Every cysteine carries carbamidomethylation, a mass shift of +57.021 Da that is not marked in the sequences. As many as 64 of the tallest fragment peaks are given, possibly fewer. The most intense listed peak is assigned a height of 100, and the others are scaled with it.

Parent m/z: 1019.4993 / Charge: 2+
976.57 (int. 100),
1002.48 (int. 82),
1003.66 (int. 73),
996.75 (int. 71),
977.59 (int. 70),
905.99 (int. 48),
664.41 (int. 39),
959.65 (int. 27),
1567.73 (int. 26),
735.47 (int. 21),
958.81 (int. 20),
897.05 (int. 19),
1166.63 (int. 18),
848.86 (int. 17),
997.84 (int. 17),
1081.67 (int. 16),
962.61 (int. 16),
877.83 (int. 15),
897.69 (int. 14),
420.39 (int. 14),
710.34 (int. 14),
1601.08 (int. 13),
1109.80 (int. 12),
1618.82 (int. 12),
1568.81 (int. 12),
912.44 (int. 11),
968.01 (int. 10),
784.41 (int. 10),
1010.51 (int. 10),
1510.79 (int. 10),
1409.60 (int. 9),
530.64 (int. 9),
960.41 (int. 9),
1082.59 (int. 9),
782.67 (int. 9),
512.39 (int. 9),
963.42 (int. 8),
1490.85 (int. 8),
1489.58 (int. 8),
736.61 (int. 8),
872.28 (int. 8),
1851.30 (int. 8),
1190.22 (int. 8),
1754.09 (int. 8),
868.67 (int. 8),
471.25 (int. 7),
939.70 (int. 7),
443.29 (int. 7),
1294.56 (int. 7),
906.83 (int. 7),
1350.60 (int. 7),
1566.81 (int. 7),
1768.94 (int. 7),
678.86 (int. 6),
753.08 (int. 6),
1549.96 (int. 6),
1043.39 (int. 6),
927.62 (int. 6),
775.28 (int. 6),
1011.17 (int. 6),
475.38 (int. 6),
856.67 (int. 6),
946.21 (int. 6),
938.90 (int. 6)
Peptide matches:
1. NIGWGTDQGIGGFGEEPGIK(+6.02) 99%
Chemical formula: C84[13C]6H134N24O30
Precursor mass error: -2.9 ppm
Peak labels:
976.57 (int. 100) "?",
1002.48 (int. 82) "?",
1003.66 (int. 73) "?",
996.75 (int. 71) "y10",
977.59 (int. 70) "?",
905.99 (int. 48) "y18(2+)",
664.41 (int. 39) "?",
959.65 (int. 27) "?",
1567.73 (int. 26) "y16",
735.47 (int. 21) "y7",
958.81 (int. 20) "?",
897.05 (int. 19) "y18-H2O(2+)",
1166.63 (int. 18) "y12",
848.86 (int. 17) "?",
997.84 (int. 17) "y10 isotope",
1081.67 (int. 16) "b11-H2O",
962.61 (int. 16) "y19(2+)",
877.83 (int. 15) "y17(2+)",
897.69 (int. 14) "?",
420.39 (int. 14) "y4",
710.34 (int. 14) "?",
1601.08 (int. 13) "?",
1109.80 (int. 12) "y11",
1618.82 (int. 12) "b16",
1568.81 (int. 12) "y16 isotope",
912.44 (int. 11) "b9-NH3",
968.01 (int. 10) "?",
784.41 (int. 10) "y16(2+)",
1010.51 (int. 10) "parent-H2O(2+)",
1510.79 (int. 10) "y15",
1409.60 (int. 9) "y14",
530.64 (int. 9) "?",
960.41 (int. 9) "?",
1082.59 (int. 9) "?",
782.67 (int. 9) "?",
512.39 (int. 9) "?",
963.42 (int. 8) "?",
1490.85 (int. 8) "?",
1489.58 (int. 8) "b15",
736.61 (int. 8) "y7 isotope",
872.28 (int. 8) "b8",
1851.30 (int. 8) "?",
1190.22 (int. 8) "?",
1754.09 (int. 8) "y17",
868.67 (int. 8) "y17-H2O(2+)",
471.25 (int. 7) "b4",
939.70 (int. 7) "y9",
443.29 (int. 7) "a4",
1294.56 (int. 7) "?",
906.83 (int. 7) "?",
1350.60 (int. 7) "?",
1566.81 (int. 7) "?",
1768.94 (int. 7) "?",
678.86 (int. 6) "?",
753.08 (int. 6) "?",
1549.96 (int. 6) "y16-H2O",
1043.39 (int. 6) "?",
927.62 (int. 6) "?",
775.28 (int. 6) "?",
1011.17 (int. 6) "?",
475.38 (int. 6) "?",
856.67 (int. 6) "?",
946.21 (int. 6) "?",
938.90 (int. 6) "?"

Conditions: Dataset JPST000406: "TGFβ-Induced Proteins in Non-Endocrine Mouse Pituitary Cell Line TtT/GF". organism=Mus musculus. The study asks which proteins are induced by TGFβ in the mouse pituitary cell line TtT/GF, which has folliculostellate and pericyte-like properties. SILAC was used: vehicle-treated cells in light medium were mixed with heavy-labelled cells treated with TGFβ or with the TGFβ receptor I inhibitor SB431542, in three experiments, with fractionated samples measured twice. Sample details: strain: TtT/GF; material: cultured cells; silac mix: vehicle (light) and TGFβ (heavy); fraction: fraction 2. Protein cleavage by trypsin. Which instrument? LTQ Orbitrap. Expect fragment mass errors of up to 0.5 m/z.